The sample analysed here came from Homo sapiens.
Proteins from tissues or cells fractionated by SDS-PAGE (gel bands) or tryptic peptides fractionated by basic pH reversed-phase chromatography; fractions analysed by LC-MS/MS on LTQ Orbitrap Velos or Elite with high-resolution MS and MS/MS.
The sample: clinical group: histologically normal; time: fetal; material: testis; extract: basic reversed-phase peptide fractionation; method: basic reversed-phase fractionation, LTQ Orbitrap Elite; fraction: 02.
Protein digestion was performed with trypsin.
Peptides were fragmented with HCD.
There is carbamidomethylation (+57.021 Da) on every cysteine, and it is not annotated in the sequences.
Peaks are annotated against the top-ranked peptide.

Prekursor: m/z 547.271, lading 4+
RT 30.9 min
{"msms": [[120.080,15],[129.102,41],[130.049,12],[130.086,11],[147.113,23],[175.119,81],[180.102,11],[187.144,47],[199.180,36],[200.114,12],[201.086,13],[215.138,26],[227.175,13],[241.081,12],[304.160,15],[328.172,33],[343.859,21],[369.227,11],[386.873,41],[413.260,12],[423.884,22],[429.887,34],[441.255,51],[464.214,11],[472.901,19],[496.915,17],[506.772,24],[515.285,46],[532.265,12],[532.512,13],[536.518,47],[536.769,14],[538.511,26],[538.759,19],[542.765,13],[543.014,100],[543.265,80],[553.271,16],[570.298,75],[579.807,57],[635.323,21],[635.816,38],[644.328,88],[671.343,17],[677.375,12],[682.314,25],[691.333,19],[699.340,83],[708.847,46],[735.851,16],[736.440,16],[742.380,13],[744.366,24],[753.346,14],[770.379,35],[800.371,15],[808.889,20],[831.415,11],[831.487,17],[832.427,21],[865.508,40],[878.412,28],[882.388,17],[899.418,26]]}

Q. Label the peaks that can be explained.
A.
y1+ +R 175.119
y9++ 515.285
y9+++ 343.859
y10++ +E 579.807
y10+++ 386.873
y11++ +E 644.328
y11+++ 429.887
y12++ +E 708.847
y12+++ 472.901
y13++ +A 744.366
y14++ +E 808.889
b1+ +[Carbamyl]-R 200.114
b2+ +Q 328.172
b3+ +L 441.255
b4+ +E 570.298
b5+ +E 699.340
b6+ +A 770.379
b7+ +E 899.418
y9-NH3++ 506.772
y11-H2O++ 635.323
y11-NH3++ 635.816
y13-NH3++ 735.851
y14-NH3++ 800.371
b4-NH3+ 553.271
b5-NH3+ 682.314
b6-NH3+ 753.346
b7-NH3+ 882.388
a3+ 413.260
a5+ 671.343
a6+ 742.380
precursor-H2O++++ 542.765
precursor-NH3++++ 543.014
int EA 201.086
precursor-NH3++++ isotope 543.265

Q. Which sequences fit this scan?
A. [Carbamyl]-RQLEEAEEEAQRANASRR, probability 0.99

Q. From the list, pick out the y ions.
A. y1, y9, y10, y11, y12, y13 and y14.

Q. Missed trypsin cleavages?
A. 3, on the C-terminal side of R1, R12 and R17.

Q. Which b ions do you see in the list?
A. b1, b2, b3, b4, b5, b6 and b7.

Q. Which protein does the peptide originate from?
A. Myosin-9 (MYH9, P35579), residues 1877 to 1894.